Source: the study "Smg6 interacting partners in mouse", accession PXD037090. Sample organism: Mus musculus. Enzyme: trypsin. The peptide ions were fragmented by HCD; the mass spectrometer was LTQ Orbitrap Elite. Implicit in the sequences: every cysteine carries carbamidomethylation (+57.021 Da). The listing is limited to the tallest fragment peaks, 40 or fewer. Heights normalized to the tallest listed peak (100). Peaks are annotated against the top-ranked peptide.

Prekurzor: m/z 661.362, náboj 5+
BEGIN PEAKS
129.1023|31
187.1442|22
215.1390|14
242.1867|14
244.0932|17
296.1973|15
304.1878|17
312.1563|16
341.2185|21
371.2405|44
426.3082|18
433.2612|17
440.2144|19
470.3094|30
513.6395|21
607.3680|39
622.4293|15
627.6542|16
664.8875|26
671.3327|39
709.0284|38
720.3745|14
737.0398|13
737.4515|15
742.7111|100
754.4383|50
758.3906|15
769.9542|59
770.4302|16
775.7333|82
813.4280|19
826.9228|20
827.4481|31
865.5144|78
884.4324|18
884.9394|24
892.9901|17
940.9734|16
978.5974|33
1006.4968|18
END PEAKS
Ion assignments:
187.1442 TL-28 internal
215.1390 TL internal
242.1867 b2
244.0932 DQ internal
296.1973 VPV internal
304.1878 y5^2+
312.1563 PVD internal
341.2185 QIV internal
371.2405 y3
426.3082 b4
433.2612 b8^2+
440.2144 PVDQ internal
470.3094 y4
607.3680 y5
622.4293 b6
627.6542 y16^3+
671.3327 y17^3+
709.0284 y18^3+
737.4515 b7
742.7111 y19^3+
754.4383 y6
758.3906 y13^2+
775.7333 y20^3+
813.4280 y21^3+
826.9228 y14^2+
865.5144 b8
884.4324 y15^2+
884.9394 y15^2+ M+1
940.9734 y16^2+
978.5974 b9
1006.4968 y17^2+
Possible identities:
  IKIAPVDQIVTLMLDHMTNTSNIFHVPVR: almost certain
PTMs: none | Molecular formula: C148H244N40O41S2 | Theoretical neutral mass: 3301.7679 Da | Observed mass: 3301.774 Da | Order not fixed by the main ion series: I1-K2, I3-A4, P5-V6, M17-I23, P27-R29